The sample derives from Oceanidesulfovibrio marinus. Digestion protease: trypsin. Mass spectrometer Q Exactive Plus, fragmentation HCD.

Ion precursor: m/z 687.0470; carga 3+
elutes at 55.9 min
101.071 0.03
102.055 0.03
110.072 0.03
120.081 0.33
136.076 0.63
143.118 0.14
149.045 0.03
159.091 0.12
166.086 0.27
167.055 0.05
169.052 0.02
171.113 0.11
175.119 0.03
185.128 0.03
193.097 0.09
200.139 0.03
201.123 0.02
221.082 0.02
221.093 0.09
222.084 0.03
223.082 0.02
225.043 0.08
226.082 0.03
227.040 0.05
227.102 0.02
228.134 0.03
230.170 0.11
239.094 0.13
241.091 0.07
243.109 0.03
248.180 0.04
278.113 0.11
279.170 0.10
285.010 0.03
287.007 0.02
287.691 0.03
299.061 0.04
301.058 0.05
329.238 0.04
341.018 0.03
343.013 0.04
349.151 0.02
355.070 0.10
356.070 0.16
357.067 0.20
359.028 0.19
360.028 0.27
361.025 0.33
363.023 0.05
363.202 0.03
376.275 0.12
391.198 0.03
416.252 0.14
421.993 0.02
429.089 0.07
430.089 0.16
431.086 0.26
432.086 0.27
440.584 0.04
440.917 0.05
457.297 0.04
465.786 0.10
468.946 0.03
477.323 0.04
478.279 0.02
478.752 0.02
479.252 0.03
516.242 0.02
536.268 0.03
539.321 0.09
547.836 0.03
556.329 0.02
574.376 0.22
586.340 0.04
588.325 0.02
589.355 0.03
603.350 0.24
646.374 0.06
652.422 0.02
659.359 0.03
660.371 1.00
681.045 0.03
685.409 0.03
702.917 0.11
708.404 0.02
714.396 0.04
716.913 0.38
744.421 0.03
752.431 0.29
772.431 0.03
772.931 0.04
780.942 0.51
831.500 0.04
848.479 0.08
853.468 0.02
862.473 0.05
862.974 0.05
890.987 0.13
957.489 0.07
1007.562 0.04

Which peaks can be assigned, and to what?
166.086: y1 | 279.170: y2 | 831.500: b3 | 416.252: b3²⁺ | 465.786: b4²⁺ | 539.321: b5²⁺ | 603.350: b6²⁺ | 660.371: b7²⁺ | 716.913: b8²⁺ | 752.431: b9²⁺ | 780.942: b10²⁺ | 862.473: b11²⁺ | 890.987: b12²⁺ | 708.404: b8-NH3²⁺ | 772.431: b10-NH3²⁺ | 853.468: b11-H2O²⁺ | 681.045: precursor-H2O³⁺ | 143.118: internal GL-CO | 171.113: internal GL | 185.128: internal IA | 193.097: internal GY-CO | 200.139: internal NI-CO | 221.093: internal GY | 228.134: internal NI | 243.109: internal QN | 278.113: internal GYG | 349.151: internal AGYG | 391.198: internal GYGL | 101.071: Imm-Q | 102.055: Imm-E | 120.081: Imm-F | 136.076: Imm-Y | 230.170: whole tag | 772.931: b10-NH3²⁺ M+1 | 862.974: b11²⁺ M+1

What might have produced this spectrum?
[TMT6plex]-K[TMT6plex]EDVFQNIAGYGLF (prob. 0.99)

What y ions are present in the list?
y1 and y2.

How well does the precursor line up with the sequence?
m/z (calc) = 687.0470; error = 0.0 ppm.

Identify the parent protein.
Phenylacetate-coenzyme A ligase (E8L03_17220, A0ABX6NKJ6), residues 124 to 137; it is shared, with other genes numbering 1.

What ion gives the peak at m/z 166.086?
m/z 166.086 is identified as y1, representing the last residue (F), charge 1+.